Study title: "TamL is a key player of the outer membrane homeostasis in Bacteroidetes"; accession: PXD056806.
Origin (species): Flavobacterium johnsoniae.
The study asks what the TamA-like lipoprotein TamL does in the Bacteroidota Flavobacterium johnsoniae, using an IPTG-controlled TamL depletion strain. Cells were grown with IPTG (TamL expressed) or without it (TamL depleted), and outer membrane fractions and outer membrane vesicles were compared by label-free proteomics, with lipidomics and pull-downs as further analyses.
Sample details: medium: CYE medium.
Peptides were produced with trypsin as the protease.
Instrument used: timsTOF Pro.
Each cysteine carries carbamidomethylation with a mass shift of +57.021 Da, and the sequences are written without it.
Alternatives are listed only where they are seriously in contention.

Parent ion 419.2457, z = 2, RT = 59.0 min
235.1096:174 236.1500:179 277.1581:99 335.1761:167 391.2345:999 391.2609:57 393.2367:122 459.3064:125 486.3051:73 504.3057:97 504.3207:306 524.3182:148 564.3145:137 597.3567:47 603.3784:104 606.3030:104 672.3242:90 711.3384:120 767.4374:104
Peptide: AYVLPFK [high]
PTMs: none
Chemical formula: C43H64N8O9
Monoisotopic mass: 836.4796 Da
Intensity explained: 54%
Bond coverage: 3 of 6
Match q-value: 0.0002
Ion assignments:
b2: 235.1096
y2-NH3: 277.1581
y3: 391.2345
y4-H2O: 486.3051
y4: 504.3207
y5: 603.3784